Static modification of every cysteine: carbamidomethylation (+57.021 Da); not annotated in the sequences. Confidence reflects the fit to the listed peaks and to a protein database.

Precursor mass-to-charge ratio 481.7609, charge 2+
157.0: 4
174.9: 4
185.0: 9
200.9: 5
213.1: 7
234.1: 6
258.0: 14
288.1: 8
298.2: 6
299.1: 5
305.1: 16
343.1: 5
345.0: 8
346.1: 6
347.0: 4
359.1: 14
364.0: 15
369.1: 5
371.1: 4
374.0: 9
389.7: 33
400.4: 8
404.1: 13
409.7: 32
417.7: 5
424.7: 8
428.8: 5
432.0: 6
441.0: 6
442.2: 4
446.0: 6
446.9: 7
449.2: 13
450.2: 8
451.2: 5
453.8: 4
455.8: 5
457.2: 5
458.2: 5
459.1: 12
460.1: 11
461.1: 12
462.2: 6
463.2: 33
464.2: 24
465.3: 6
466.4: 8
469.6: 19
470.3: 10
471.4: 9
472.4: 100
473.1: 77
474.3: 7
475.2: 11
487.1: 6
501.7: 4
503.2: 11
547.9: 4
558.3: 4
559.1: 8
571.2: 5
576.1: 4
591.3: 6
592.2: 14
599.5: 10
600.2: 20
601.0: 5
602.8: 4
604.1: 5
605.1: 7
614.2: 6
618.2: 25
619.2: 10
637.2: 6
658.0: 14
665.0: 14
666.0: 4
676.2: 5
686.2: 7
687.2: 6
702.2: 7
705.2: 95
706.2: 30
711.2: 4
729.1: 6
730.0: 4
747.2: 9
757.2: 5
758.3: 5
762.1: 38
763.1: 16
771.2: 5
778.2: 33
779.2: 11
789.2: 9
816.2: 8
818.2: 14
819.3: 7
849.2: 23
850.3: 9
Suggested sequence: SGLSDVVASK (confidence 0.99)
PTMs: none
Elemental formula: C40H71N11O16
Monoisotopic mass: 961.5080 Da
Precursor mass error: -0.8 ppm
Cleavages seen: 8 of 9
Neutral mass: 961.507 Da
Residues whose order the peaks leave open: S1-G2
Fragment matches: 234.1 (y2), 258.0 (b3), 305.1 (y3), 345.0 (b4), 404.1 (y4), 409.7 (y8 2+), 472.4 (parent-H2O 2+), 503.2 (y5), 559.1 (b6), 600.2 (y6-H2O), 601.0 (y6-H2O isotope), 618.2 (y6), 619.2 (y6 isotope), 658.0 (b7), 705.2 (y7), 706.2 (y7 isotope), 711.2 (b8-H2O), 729.1 (b8), 816.2 (b9), 818.2 (y8), 819.3 (y8 isotope)

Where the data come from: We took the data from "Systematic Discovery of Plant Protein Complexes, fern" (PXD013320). Material from Ceratopteris richardii was analysed. Protease for the digest: trypsin. Spectra from Orbitrap Fusion. MS2 resolution: low (0.5 m/z tolerance).